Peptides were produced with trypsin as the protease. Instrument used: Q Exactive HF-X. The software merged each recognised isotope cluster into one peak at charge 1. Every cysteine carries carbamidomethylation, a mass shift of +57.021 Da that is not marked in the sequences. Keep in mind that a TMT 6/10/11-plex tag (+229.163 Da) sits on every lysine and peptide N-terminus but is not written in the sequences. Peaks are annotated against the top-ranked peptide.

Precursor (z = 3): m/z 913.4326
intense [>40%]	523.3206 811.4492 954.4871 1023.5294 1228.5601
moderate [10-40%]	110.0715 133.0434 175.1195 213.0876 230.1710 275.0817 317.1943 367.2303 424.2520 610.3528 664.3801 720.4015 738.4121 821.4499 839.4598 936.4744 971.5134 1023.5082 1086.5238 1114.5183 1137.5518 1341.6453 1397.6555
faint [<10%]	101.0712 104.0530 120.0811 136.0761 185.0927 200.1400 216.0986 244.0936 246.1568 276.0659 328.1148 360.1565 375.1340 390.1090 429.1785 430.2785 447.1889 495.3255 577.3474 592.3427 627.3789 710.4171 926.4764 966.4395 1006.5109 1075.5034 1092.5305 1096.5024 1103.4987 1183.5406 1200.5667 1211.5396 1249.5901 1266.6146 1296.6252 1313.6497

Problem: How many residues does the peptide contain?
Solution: Its length is 22 residues.

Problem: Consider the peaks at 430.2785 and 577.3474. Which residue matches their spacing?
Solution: Measured gap 147.0689 versus residue mass 147.0684: a match to phenylalanine (F).

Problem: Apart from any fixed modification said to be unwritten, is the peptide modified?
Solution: No modification to report.

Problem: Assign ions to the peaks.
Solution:
mz,ion
175.1195,y1
246.1568,y2
317.1943,y3
430.2785,y4
577.3474,y5
664.3801,y6
811.4492,y7
926.4764,y8
1023.5294,y9
1266.6146,y11
1397.6555,y12
367.2303,b1
424.2520,b2
523.3206,b3
610.3528,b4
738.4121,b5
839.4598,b6
954.4871,b7
1114.5183,b8
1228.5601,b9
1341.6453,b10
1006.5109,y9-NH3
1249.5901,y11-NH3
592.3427,b4-H2O
720.4015,b5-H2O
821.4499,b6-H2O
936.4744,b7-H2O
1096.5024,b8-H2O
495.3255,a3
710.4171,a5
1086.5238,a8
1200.5667,a9
1313.6497,a10
185.0927,DP-CO internal
213.0876,DP internal
216.0986,SQ internal
244.0936,QD internal
275.0817,CN internal
276.0659,DC internal
328.1148,DPD internal
360.1565,PDF internal
375.1340,MQD internal
390.1090,DCN internal
447.1889,PDFS internal
101.0712,imm(Q)
104.0530,imm(M)
110.0715,imm(H)
120.0811,imm(F)
133.0434,imm(C(cam))
230.1710,intact tag

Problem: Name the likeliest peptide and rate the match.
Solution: HGVSQTDCNIMQDPDFSFLAAR
P(correct): 99%

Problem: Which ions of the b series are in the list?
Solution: b1, b2, b3, b4, b5, b6, b7, b8, b9 and b10.

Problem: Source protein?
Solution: Chromodomain-helicase-DNA-binding protein 8 (CHD8, Q9HCK8), residues 1940 to 1961.

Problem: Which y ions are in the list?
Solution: y1, y2, y3, y4, y5, y6, y7, y8, y9, y11 and y12.

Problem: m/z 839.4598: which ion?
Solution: m/z 839.4598, ion b6, the first 6 residues (HGVSQT), charge 1+.